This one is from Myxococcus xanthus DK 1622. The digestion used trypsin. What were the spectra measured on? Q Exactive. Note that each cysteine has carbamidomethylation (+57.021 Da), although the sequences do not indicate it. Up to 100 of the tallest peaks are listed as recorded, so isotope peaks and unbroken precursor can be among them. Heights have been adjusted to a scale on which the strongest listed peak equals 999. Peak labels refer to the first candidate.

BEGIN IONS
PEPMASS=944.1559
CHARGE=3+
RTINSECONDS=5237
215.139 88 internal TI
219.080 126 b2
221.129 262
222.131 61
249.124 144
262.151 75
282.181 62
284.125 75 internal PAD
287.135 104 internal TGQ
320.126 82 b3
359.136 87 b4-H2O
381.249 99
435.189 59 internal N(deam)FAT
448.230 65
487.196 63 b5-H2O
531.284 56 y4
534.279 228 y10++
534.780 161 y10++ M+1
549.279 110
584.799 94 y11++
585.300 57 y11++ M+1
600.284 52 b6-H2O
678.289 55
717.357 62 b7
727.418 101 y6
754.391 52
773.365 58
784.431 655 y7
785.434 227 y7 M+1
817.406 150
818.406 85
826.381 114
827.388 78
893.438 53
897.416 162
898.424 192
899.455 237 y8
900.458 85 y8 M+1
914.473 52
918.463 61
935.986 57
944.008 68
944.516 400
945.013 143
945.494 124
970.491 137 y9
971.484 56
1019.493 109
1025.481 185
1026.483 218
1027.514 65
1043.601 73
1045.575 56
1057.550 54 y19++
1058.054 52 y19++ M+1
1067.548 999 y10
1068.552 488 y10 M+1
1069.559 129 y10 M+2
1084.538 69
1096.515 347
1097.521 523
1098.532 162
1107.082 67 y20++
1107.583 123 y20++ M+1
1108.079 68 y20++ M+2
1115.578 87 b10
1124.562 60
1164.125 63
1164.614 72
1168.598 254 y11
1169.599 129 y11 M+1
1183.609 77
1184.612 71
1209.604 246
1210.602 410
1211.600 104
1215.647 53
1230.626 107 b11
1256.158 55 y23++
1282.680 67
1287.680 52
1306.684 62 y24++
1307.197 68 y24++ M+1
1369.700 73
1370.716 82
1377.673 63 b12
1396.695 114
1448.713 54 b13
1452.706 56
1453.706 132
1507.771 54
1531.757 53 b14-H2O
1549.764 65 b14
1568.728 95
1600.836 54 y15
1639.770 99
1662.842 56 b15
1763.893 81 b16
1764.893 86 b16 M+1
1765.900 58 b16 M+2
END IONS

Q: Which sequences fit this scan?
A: SMTGQLVELRN(deam)FATITPADGPVQIDR
Match confidence: 95%

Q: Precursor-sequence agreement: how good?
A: Error in ppm: +4.5 (calculated m/z 944.1516).